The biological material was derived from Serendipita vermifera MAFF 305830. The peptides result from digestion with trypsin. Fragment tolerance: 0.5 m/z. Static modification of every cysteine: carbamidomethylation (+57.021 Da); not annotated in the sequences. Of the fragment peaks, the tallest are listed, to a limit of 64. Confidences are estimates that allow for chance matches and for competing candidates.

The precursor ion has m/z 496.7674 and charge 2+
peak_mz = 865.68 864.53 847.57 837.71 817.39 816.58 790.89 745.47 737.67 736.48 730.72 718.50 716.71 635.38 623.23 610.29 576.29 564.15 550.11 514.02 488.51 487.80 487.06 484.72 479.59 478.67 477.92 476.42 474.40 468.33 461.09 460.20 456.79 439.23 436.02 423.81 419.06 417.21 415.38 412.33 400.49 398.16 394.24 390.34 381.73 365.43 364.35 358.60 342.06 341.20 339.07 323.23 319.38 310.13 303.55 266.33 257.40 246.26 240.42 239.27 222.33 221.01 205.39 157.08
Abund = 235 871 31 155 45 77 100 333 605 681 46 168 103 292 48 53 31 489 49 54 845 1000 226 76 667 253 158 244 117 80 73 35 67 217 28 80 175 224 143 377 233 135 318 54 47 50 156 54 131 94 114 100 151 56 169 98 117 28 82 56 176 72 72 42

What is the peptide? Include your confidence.
* KQTAFGNAR (0.99)

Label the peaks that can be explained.
157.08: y1-H2O, 239.27: b2-H2O, 246.26: y2, 257.40: b2, 341.20: b3-NH3, 417.21: y4, 487.80: prec-H2O++, 564.15: y5, 576.29: b5, 635.38: y6, 718.50: y7-H2O, 736.48: y7, 847.57: y8-NH3, 864.53: y8, 865.68: y8 iso1

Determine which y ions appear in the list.
y2, y4, y5, y6, y7 and y8.